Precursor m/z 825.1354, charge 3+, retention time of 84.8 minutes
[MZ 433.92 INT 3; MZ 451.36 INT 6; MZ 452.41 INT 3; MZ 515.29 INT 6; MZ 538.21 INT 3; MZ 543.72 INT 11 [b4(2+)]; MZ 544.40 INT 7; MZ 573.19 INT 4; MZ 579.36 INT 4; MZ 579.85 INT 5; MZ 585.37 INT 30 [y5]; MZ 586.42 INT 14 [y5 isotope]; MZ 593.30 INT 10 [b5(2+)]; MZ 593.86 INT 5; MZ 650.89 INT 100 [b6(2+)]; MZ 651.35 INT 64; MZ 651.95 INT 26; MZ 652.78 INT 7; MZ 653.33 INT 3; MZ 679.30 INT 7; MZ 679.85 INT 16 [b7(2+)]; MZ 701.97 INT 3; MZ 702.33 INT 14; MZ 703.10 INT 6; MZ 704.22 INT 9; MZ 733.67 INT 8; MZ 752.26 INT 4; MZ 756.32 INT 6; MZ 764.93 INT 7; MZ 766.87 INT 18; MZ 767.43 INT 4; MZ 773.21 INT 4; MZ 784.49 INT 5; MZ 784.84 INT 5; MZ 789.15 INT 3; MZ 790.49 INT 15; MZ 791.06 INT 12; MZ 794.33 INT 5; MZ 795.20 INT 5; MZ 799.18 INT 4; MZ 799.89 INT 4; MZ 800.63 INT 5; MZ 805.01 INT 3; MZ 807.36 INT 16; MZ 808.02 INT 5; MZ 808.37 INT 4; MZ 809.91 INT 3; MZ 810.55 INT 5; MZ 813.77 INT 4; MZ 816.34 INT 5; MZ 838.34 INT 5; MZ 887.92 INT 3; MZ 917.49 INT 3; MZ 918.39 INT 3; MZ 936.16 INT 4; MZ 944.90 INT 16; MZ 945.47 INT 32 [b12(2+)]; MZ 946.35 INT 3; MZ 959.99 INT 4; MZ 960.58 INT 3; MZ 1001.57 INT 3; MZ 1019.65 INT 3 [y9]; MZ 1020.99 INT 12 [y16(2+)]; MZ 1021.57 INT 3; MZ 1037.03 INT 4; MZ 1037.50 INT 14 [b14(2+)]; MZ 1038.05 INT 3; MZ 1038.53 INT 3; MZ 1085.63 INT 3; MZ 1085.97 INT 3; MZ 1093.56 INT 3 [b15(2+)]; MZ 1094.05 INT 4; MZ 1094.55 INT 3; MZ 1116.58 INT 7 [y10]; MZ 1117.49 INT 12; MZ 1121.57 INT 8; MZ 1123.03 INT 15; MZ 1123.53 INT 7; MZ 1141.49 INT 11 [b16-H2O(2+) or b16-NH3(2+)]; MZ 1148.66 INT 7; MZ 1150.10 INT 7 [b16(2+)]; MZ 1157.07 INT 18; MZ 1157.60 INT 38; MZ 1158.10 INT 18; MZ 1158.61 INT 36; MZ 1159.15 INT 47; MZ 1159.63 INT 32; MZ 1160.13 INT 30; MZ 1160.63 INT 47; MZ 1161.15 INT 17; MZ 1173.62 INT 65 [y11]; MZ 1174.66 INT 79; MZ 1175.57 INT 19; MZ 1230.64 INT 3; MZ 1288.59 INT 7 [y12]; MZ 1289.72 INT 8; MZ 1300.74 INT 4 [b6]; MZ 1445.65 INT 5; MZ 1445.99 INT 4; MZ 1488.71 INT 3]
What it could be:
1. [TMTpro]-EK[TMTpro]YGVDGPGYVDLALLR	0.99
Modifications: a TMTpro tag on the N-terminus and a TMTpro tag on K2; Mass error: -1.2 ppm; Matched intensity: 28%; Source protein: 5'-3' exonuclease (KY5_1422, A0A291Q3U6); Protein positions: 174-190; Protein's organism: Streptomyces formicae; Observed mass: 2472.384 Da

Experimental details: Sample origin: Streptomyces formicae. The sample: material: whole-cell biomass; medium: SFM agar; time: 5 days growth. Peptides were generated by digestion with trypsin. Recorded with CID fragmentation (instrument: Orbitrap Eclipse). Low-resolution MS/MS; allow 0.5 m/z on fragment masses.